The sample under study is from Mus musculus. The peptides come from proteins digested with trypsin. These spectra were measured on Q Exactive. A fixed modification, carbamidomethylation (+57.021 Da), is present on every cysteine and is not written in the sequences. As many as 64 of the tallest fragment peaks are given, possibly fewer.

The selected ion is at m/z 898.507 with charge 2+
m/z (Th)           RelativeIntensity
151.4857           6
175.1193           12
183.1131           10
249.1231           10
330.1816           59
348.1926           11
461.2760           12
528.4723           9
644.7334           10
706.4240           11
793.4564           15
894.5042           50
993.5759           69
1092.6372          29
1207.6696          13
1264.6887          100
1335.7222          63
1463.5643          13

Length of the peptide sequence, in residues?
It contains 17 residues.

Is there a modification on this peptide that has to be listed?
None.

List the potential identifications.
#1 VTFLAGDVVTSAFLTVR: 90%

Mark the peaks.
175.1193 [y1] | 706.4240 [y6] | 793.4564 [y7] | 894.5042 [y8] | 993.5759 [y9] | 1092.6372 [y10] | 1207.6696 [y11] | 1264.6887 [y12] | 1335.7222 [y13] | 348.1926 [b3] | 461.2760 [b4] | 183.1131 [b2-H2O] | 330.1816 [b3-H2O] | 249.1231 [internal-TF]

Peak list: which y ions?
y1, y6, y7, y8, y9, y10, y11, y12 and y13.

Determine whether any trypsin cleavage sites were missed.
No.

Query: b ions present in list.
b3 and b4.

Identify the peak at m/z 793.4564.
The annotation at m/z 793.4564 is y7, which stands for the last 7 residues (SAFLTVR), charge 1+.